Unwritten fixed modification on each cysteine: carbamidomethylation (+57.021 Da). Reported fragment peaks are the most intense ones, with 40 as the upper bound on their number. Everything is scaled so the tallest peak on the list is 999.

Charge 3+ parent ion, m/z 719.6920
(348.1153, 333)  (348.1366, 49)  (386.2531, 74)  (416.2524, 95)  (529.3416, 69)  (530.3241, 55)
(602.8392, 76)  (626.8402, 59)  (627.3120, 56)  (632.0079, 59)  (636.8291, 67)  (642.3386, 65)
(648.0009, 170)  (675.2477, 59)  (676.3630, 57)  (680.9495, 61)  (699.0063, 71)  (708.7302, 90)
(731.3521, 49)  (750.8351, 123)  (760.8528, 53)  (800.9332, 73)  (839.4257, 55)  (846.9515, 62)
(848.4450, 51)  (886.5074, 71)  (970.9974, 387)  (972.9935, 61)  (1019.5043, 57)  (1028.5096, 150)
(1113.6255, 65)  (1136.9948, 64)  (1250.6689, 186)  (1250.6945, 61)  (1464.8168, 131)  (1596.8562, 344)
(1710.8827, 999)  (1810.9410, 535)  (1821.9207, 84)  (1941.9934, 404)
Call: TN(+0.98)MVDMITHLDDLQLIQR, 0.99
Modifications: deamidation on N2; Calculated mass: 2156.0606 Da; Source protein: B box and SPRY domain-containing protein (Bspry, Q80YW5); Location: 210-227; Species: Mus musculus; Neutral mass: 2156.054 Da
Matched peaks:
529.34 → y(4)
675.25 → b(6)-H2O
676.36 → y(11)++
750.84 → b(13)++
846.95 → y(14)-H2O++
971.00 → y(16)++
1019.50 → y(17)-H2O++
1028.51 → y(17)++
1113.63 → y(9)
1250.69 → y(10)
1464.82 → y(12)
1710.88 → y(14)

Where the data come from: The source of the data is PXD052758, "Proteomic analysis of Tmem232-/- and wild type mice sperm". The material is from Mus musculus. The sample: material: sperm from caudal epididymis; time: 8 weeks old; multiplexed genotypes: Tmem232 knockout and wild type. Proteins were subjected to digestion with trypsin. Mass spectrometer used: timsTOF Pro. Peaks come from MaxQuant's processed lists, in which most multiply charged fragments are given as 1+.